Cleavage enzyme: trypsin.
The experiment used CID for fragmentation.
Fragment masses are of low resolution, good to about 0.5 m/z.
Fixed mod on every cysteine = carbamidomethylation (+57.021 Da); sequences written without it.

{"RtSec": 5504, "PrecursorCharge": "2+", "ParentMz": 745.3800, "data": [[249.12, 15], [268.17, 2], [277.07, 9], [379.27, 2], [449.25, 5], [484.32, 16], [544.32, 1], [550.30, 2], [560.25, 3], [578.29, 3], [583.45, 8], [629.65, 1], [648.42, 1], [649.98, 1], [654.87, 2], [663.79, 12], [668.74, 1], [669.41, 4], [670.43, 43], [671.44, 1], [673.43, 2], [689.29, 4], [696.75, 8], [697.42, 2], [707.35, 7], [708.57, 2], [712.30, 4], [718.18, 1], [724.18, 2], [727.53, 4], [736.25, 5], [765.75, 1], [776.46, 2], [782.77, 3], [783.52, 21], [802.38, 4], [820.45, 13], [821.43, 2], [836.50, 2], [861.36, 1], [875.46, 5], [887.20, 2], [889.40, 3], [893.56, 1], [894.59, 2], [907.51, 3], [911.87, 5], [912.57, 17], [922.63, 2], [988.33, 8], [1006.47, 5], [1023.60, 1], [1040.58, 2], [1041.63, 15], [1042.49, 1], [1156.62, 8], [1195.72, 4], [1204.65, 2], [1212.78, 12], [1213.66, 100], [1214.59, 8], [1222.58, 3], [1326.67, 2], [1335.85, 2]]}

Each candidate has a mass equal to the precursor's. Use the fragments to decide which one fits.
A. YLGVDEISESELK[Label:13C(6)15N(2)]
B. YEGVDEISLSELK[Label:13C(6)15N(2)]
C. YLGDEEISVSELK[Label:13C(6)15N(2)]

C; YLGDEEISVSELK[Label:13C(6)15N(2)]. Looking at matched b and y ions, we get 10 for A, 10 for B and 20 for C.

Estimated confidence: secure
Assignments: 249.12 [a2] | 268.17 [y2] | 277.07 [b2] | 379.27 [y3-H2O] | 449.25 [b4] | 484.32 [y4] | 560.25 [b5-H2O] | 578.29 [b5] | 583.45 [y5] | 654.87 [y12-H2O++] | 663.79 [y12++] | 670.43 [y6] | 671.44 [y6 iso1] | 689.29 [b6-H2O] | 707.35 [b6] | 783.52 [y7] | 802.38 [b7-H2O] | 820.45 [b7] | 821.43 [b7 iso1] | 889.40 [b8-H2O] | 894.59 [y8-H2O] | 907.51 [b8] | 912.57 [y8] | 1006.47 [b9] | 1023.60 [y9-H2O] | 1041.63 [y9] | 1042.49 [y9 iso1] | 1156.62 [y10] | 1195.72 [y11-H2O] | 1204.65 [b11-H2O] | 1213.66 [y11] | 1214.59 [y11 iso1] | 1222.58 [b11] | 1326.67 [y12]